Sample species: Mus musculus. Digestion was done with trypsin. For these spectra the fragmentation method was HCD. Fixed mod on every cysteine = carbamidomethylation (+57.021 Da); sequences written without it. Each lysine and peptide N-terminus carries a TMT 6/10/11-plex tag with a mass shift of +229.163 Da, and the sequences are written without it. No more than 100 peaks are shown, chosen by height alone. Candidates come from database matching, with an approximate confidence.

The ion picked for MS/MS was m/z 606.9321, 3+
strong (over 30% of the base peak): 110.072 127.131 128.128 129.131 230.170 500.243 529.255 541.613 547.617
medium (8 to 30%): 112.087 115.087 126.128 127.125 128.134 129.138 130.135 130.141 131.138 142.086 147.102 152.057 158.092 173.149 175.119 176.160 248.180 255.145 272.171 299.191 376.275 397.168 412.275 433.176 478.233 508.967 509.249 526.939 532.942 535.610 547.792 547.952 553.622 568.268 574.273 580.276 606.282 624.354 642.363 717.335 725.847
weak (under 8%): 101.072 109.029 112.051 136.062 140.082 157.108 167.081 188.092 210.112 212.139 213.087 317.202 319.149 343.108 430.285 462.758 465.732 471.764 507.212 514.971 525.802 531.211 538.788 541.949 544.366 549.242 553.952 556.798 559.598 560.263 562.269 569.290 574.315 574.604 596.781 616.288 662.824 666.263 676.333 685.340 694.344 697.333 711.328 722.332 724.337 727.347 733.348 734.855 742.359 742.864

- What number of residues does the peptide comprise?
  The peptide is 13 residues long.

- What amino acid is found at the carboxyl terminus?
  R = arginine.

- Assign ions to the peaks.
  m/z 175.119: y(1)
m/z 272.171: y(2)
m/z 529.255: y(4)
m/z 616.288: y(5)
m/z 717.335: y(6)
m/z 465.732: y(8)^2
m/z 397.168: b(1)
m/z 722.332: b(4)
m/z 157.108: y(1)-H2O
m/z 158.092: y(1)-NH3
m/z 255.145: y(2)-NH3
m/z 500.243: y(9)-H3PO4^2
m/z 662.824: y(12)-H3PO4^2
m/z 412.275: b(2)-H3PO4
m/z 624.354: b(4)-H3PO4
m/z 596.781: b(9)-H3PO4^2
m/z 574.273: precursor-H3PO4^3
m/z 112.087: immonium R-NH3
m/z 230.170: tag ion
m/z 126.128: reporter
m/z 127.125: reporter
m/z 127.131: reporter
m/z 128.128: reporter
m/z 128.134: reporter
m/z 129.131: reporter
m/z 129.138: reporter
m/z 130.135: reporter
m/z 130.141: reporter
m/z 131.138: reporter
m/z 574.604: precursor-H3PO4^3+i

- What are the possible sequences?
  S[Phospho]LPDS[Phospho]GRTSPCPR - 0.98